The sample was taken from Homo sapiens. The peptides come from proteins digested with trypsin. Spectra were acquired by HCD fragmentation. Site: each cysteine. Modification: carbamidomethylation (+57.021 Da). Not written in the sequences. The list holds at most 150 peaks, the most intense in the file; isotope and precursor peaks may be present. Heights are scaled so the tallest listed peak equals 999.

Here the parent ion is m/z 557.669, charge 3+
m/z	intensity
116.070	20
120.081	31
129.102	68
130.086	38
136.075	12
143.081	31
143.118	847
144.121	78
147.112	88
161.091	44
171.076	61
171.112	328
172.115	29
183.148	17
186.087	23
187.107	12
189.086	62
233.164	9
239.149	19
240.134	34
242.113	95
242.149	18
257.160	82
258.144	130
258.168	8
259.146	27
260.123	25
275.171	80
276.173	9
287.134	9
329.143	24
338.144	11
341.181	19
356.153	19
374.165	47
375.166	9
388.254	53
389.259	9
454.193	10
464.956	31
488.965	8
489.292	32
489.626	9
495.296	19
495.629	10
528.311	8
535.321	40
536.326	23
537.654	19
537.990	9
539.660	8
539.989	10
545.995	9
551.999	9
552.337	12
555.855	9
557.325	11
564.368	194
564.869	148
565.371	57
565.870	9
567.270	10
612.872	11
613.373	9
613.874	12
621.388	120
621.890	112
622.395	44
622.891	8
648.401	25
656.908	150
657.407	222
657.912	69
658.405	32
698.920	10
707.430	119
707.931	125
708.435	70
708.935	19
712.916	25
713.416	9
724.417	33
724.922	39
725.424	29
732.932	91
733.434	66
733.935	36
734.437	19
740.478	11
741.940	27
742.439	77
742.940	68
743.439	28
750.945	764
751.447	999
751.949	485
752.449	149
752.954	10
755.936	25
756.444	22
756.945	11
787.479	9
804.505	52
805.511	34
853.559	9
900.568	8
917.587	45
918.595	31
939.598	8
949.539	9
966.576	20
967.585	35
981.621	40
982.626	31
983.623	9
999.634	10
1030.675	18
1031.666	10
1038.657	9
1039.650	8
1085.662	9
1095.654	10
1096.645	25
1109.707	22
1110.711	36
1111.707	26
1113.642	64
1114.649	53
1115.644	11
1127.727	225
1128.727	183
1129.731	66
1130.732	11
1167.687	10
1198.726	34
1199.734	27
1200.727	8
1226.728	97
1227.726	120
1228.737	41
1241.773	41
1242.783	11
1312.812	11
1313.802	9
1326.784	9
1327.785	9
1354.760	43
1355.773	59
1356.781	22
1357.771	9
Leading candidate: AVSTANPLLRIFIQK
Reliability: firm
Modified residues: none
Molecular formula: C77H131N21O20
Theoretical neutral mass: 1669.9879 Da
Explained intensity: 80%
Bonds covered: 13 of 14
Order not shown by the fragments: A1-V2
Peaks accounted for:
m/z 147.112: y1
m/z 275.171: y2
m/z 388.254: y3
m/z 535.321: y4
m/z 648.401: y5
m/z 804.505: y6
m/z 917.587: y7
m/z 1030.675: y8
m/z 1127.727: y9
m/z 564.368: y9++
m/z 1241.773: y10
m/z 621.388: y10++
m/z 1312.812: y11
m/z 656.908: y11++
m/z 707.430: y12++
m/z 750.945: y13++
m/z 171.112: b2
m/z 258.144: b3
m/z 698.920: b13++
m/z 129.102: y1-H2O
m/z 130.086: y1-NH3
m/z 257.160: y2-H2O
m/z 787.479: y6-NH3
m/z 900.568: y7-NH3
m/z 555.855: y9-NH3++
m/z 612.872: y10-NH3++
m/z 741.940: y13-H2O++
m/z 742.439: y13-NH3++
m/z 240.134: b3-H2O
m/z 341.181: b4-H2O
m/z 143.118: a2
m/z 161.091: int. ST-CO
m/z 171.076: int. ST-H2O
m/z 186.087: int. AN
m/z 187.107: int. VS
m/z 189.086: int. ST
m/z 242.113: int. STA-H2O
m/z 242.149: int. IQ
m/z 260.123: int. STA
m/z 287.134: int. TAN
m/z 374.165: int. STAN
m/z 740.478: int. PLLRIF
m/z 120.081: immonium F
m/z 144.121: a2 iso1
m/z 172.115: b2 iso1
m/z 259.146: b3 iso1
m/z 276.173: y2 iso1
m/z 375.166: int. STAN iso1
m/z 389.259: y3 iso1
m/z 536.326: y4 iso1
m/z 564.869: y9++ iso1
m/z 565.371: y9++ iso2
m/z 565.870: y9++ iso3
m/z 613.373: y10-NH3++ iso1
m/z 613.874: y10-NH3++ iso2
m/z 621.890: y10++ iso1
m/z 622.395: y10++ iso2
m/z 622.891: y10++ iso3
m/z 657.407: y11++ iso1
m/z 657.912: y11++ iso2
m/z 707.931: y12++ iso1
m/z 708.435: y12++ iso2
m/z 708.935: y12++ iso3
m/z 742.940: y13-NH3++ iso1
m/z 743.439: y13-NH3++ iso2
m/z 751.447: y13++ iso1
m/z 751.949: y13++ iso2
m/z 752.449: y13++ iso3
m/z 805.511: y6 iso1
m/z 918.595: y7 iso1
m/z 1128.727: y9 iso1
m/z 1129.731: y9 iso2
m/z 1130.732: y9 iso3
m/z 1242.783: y10 iso1